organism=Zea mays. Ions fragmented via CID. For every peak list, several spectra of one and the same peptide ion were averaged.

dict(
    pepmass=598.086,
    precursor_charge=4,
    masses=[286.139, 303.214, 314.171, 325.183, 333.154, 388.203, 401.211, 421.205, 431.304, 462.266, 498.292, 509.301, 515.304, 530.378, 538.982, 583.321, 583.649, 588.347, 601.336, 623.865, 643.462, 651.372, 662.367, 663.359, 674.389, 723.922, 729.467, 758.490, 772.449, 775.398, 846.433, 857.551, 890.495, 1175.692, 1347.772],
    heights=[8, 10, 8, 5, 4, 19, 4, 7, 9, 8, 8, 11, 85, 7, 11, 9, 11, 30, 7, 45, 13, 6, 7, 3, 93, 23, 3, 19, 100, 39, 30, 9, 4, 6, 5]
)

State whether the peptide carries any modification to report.
No, none to report.

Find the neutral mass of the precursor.
The value is 2388.315 Da, the product of (m/z − 1.00728) and 4.

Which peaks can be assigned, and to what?
LDG internal	286.139
y2	303.214
y3	431.304
b5	498.292
y14³⁺	515.304
y4	530.378
y15³⁺	538.982
y10²⁺	588.347
y11²⁺	623.865
y5	643.462
y12²⁺	674.389
y13²⁺	723.922
y6	758.490
y14²⁺	772.449
b7	775.398
b8	846.433
y7	857.551
y10	1175.692
y12	1347.772

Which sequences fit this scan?
* IVLDGYNAPVTAGNFVDLVKRK | 0.99

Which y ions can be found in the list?
y2, y3, y4, y5, y6, y7, y10, y11, y12, y13, y14 and y15.

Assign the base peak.
That peak, m/z 772.449, is y14²⁺: the last 14 residues (PVTAGNFVDLVKRK), charge 2+.

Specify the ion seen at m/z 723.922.
What appears at m/z 723.922 is y13²⁺, namely the last 13 residues (VTAGNFVDLVKRK), charge 2+.